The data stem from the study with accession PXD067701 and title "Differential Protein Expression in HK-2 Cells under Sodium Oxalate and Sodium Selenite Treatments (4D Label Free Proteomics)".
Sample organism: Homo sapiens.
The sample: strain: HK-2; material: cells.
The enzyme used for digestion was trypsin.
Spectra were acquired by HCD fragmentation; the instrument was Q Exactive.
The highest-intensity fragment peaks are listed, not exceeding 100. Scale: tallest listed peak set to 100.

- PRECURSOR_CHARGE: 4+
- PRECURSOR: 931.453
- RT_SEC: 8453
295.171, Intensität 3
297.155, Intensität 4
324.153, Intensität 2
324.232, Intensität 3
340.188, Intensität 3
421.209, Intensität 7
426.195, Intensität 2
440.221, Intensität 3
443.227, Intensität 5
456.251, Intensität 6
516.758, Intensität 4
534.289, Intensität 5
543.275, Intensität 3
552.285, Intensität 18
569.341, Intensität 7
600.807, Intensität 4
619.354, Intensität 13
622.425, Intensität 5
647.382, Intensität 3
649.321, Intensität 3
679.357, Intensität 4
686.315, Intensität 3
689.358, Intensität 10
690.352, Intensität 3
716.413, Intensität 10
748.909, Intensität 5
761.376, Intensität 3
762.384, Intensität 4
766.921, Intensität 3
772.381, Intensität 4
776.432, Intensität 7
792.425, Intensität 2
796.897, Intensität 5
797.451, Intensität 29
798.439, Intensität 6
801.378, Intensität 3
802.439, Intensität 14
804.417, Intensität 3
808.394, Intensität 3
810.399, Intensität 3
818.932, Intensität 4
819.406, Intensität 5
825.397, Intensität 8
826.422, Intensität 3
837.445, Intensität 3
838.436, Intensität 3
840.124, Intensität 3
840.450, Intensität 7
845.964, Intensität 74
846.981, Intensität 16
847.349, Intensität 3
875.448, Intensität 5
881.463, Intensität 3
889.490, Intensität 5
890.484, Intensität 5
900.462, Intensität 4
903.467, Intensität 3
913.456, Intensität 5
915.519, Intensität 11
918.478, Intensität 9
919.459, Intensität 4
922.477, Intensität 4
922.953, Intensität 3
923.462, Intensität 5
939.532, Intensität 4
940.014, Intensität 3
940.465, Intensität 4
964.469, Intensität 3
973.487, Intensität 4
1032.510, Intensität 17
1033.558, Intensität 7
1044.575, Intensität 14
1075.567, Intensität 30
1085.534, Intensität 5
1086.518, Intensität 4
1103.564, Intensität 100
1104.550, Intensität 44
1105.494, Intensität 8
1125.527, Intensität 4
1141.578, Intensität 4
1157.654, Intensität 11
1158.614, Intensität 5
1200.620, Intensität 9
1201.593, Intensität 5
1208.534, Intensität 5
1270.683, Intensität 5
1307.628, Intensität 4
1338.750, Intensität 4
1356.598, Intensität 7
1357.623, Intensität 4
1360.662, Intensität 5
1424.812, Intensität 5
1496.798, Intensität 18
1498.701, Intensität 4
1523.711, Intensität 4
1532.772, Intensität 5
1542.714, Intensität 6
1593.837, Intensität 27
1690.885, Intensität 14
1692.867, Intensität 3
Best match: HGVITGQDGVEDYFTLYADVPLNDMFGYSTELR
Certainty: 0.60
Other candidates: something else - 0.40
Marked peaks: 825.40 = y7; 1542.71 = y13; 808.39 = b8; 964.47 = b10; 1208.53 = b12; 686.32 = b13 2+; 801.38 = b15-H2O 2+